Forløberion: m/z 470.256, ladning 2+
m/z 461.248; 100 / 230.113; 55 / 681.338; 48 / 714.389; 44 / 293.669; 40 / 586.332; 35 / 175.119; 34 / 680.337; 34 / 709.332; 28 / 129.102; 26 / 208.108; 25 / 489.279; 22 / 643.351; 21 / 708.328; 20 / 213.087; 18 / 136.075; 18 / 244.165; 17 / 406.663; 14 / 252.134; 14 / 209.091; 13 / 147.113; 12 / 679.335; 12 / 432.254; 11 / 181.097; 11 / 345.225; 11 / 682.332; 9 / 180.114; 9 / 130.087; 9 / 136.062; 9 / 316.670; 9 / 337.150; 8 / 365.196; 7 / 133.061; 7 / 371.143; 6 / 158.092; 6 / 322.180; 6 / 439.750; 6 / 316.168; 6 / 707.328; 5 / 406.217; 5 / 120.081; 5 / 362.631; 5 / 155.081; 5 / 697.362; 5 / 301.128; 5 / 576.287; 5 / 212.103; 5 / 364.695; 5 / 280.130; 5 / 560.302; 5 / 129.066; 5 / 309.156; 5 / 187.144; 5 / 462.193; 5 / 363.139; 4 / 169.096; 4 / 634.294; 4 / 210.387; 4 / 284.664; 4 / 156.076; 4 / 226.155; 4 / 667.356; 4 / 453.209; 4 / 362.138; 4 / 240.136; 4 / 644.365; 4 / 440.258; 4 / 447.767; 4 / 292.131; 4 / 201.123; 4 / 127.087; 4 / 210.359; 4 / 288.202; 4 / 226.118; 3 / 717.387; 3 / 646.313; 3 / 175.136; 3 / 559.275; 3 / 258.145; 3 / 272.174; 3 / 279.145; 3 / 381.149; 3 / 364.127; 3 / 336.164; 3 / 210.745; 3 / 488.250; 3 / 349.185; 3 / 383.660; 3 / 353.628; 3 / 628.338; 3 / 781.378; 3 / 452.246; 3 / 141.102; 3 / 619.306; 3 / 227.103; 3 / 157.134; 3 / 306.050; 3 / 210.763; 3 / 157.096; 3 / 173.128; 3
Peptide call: QPAGPGSGIR
How sure: almost certain, 99%
PTMs: none
Molecular formula: C39H66N14O13
Calculated mass: 938.4934 Da
Bond coverage: 8 of 9
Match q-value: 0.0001
Protein match: Inactive C-alpha-formylglycine-generating enzyme 2 (SUMF2, Q8NBJ7)
Taxon: Homo sapiens
Residues whose order the peaks leave open: Q1-P2
What each peak is:
127.087 → internal GP-CO
129.066 → internal AG
141.102 → internal PA-CO
155.081 → internal GP
158.092 → y1-NH3
169.096 → internal PA
175.119 → y1
208.108 → b2-H2O
209.091 → b2-NH3
212.103 → internal GPG
226.118 → b2
240.136 → internal SGI-H2O
258.145 → internal SGI
279.145 → b3-H2O
280.130 → b3-NH3
284.664 → y6-H2O++
288.202 → y2
293.669 → y6++
322.180 → y7++
336.164 → b4-H2O
337.150 → b4-NH3
345.225 → y3
349.185 → y8-NH3++
432.254 → y4
461.248 → precursor-H2O++
489.279 → y5
586.332 → y6
634.294 → b8-H2O
643.351 → y7
697.362 → y8-NH3
714.389 → y8

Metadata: The material is from Homo sapiens. Protease used: trypsin. Instrument: Q Exactive HF, HCD.